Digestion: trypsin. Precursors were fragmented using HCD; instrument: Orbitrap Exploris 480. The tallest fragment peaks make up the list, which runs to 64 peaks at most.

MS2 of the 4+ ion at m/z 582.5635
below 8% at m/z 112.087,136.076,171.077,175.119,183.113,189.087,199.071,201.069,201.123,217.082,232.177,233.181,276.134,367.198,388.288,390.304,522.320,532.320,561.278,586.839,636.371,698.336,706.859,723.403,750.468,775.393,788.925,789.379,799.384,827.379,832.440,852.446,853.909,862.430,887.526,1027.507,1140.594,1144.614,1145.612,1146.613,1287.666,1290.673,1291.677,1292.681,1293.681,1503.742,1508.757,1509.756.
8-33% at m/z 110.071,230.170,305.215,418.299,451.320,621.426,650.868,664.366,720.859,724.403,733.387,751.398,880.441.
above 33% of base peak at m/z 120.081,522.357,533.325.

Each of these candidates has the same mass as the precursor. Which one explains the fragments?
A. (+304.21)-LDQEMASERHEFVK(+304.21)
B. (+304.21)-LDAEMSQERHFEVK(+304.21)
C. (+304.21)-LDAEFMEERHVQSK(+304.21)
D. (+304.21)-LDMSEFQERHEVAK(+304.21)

(D)
The matched b and y ions number 3 for A, 4 for B, 4 for C and 19 for D.

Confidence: very high, 99%
Ions assigned:
b2: 533.325
imm(F): 120.081
y2: 522.357
y1: 451.320
imm(H): 110.071
b3: 664.366
b1: 418.299
intact tag: 305.215
b4: 751.398
b5: 880.441
b4-18: 733.387
b9^2+: 720.859
y9^2+: 724.403
y3: 621.426
y8^2+: 650.868
y7^2+: 586.839
a1: 390.304
y11^2+: 832.440
a3: 636.371
y10^2+: 788.925
a5: 852.446
b11^2+: 853.909
internal-FQER: 561.278
a4: 723.403
y4: 750.468
y5: 887.526
y6^2+: 522.320
internal-SE: 217.082
imm(R-17): 112.087
internal-SE-18: 199.071
internal-FQ: 276.134
b5-18: 862.430
internal-SE-28: 189.087
b6: 1027.507